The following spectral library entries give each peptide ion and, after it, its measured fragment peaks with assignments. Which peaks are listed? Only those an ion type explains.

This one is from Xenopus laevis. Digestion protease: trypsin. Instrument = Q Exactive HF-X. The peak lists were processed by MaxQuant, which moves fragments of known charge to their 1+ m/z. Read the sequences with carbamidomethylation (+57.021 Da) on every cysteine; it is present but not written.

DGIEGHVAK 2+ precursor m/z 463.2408
102.06|95 immonium E
110.07|246 immonium H
129.10|597 y1-H2O+
130.09|218 y1-NH3+
145.06|108 a2+
147.11|425 y1+
173.06|129 b2+
201.12|100 y2-NH3+
218.15|181 y2+
258.15|138 a3+
286.14|113 b3+
294.16|182 int GHV
317.22|157 y3+
324.13|359 int EGH
423.20|370 int EGHV
511.30|483 y5+
622.33|316 y6-H2O+
640.34|999 y6+
753.42|165 y7+
810.45|91 y8+
Estimated probability: 99%

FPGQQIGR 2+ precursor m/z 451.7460
120.08|379 immonium F
175.12|114 y1+
217.13|105 a2+
232.14|77 y2+
369.70|73 y7-NH3++
473.28|115 y4+
601.34|103 y5+
658.36|673 y6+
755.41|999 y7+
Estimated probability: 99%